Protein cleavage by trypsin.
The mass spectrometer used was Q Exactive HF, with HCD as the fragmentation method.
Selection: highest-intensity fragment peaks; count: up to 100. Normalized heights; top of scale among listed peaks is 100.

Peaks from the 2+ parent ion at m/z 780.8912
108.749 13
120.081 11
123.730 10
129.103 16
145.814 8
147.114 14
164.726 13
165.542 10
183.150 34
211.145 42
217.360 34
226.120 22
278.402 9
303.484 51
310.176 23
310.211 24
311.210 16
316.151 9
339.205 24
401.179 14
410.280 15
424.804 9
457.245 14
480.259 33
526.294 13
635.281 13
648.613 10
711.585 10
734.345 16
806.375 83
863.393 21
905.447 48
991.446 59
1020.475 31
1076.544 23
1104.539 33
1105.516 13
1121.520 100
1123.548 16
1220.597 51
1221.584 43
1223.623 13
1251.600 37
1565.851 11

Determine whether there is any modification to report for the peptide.
No, there is none to report.

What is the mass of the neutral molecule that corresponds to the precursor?
Taking the proton mass 1.00728 off the m/z and then multiplying by 2 gives 1559.768 Da.

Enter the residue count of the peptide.
12 residues in total.

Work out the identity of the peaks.
  147.114 y1 +K
  310.176 y2 +Y
  457.245 y3 +F
  401.179 b3 +RED
  635.281 b5 +YA
  734.345 b6 +V
  863.393 b7 +E
  991.446 b8 +Q
  1104.539 b9 +I
  1251.600 b10 +F
  129.103 y1-H2O
  1076.544 a9
  120.081 imm(F)

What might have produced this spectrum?
  REDYAVEQIFYK, probability 0.99
Probably co-isolated: GAPLVTDVPNDGTFR (2+, m/z 779.90): b3 226.120, b4 339.205, y4 480.259, y7 806.375, y8 905.447, y9 1020.475, y10 1121.520, y11 1220.597